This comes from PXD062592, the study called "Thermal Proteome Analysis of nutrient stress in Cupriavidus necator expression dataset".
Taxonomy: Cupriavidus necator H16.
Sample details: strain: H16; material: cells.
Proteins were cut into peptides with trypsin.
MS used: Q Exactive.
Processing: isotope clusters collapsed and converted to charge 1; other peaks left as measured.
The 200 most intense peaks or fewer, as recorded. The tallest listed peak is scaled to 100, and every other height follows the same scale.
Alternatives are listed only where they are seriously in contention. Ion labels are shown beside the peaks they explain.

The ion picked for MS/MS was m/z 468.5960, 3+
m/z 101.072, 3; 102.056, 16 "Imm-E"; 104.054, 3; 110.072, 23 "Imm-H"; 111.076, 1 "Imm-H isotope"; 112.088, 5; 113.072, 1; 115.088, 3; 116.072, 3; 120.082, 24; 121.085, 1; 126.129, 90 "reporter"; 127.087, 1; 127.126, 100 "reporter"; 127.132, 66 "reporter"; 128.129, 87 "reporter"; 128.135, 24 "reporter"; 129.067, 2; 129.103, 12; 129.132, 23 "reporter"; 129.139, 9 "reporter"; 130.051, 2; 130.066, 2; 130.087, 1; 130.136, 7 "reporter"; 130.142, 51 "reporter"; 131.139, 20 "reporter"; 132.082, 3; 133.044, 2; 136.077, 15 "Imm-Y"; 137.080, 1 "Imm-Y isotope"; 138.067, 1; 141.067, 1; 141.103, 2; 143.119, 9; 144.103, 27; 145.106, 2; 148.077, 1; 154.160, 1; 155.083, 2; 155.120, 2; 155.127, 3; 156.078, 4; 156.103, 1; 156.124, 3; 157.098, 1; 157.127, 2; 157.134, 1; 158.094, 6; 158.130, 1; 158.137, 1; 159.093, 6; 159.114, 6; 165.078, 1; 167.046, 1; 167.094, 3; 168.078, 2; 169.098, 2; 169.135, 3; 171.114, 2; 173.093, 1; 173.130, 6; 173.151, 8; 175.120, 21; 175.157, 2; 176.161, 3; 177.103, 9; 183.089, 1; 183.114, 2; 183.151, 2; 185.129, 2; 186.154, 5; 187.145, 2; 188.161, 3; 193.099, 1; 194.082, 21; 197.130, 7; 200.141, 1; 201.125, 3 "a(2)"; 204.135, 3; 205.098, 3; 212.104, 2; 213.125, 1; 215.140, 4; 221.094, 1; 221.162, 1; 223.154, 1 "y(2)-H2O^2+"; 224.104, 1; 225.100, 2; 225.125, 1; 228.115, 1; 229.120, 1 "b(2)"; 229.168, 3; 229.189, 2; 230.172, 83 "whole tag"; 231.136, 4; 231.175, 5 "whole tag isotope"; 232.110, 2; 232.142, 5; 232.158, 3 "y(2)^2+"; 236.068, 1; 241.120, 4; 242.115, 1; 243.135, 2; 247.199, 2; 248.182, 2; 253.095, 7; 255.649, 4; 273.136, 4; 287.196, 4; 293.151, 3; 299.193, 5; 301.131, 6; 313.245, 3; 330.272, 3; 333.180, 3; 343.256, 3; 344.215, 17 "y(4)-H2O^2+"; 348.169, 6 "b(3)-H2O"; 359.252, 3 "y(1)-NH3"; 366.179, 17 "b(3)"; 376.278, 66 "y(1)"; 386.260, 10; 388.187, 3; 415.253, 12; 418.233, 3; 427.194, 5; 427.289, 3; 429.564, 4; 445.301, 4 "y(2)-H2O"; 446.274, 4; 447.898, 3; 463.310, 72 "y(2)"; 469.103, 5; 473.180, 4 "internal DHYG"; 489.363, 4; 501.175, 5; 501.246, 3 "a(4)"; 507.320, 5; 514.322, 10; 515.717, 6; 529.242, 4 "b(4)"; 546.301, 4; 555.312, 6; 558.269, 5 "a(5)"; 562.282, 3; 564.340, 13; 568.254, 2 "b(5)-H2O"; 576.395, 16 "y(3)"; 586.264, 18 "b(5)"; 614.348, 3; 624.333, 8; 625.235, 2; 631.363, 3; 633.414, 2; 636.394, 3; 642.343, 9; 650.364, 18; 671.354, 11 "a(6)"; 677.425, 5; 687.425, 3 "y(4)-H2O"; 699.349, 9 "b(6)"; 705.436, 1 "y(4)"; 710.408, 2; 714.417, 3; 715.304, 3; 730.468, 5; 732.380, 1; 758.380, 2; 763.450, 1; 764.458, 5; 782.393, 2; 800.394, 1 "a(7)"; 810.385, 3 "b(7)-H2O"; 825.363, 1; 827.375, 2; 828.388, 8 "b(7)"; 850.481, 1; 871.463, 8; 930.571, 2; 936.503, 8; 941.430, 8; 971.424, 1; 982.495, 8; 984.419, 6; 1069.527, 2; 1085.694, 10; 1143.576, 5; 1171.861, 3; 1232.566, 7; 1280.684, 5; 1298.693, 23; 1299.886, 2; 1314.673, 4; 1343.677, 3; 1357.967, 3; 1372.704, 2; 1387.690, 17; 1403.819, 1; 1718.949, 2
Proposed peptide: LDHYGIELSK(tmt)
Confidence: 99%
Formula: C61[13C]4H103N14[15N]O19
Matched intensity: 57%
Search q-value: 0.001
Taxon: Cupriavidus necator
Neutral mass: 1402.766 Da
Residues whose order the peaks leave open: L1-D2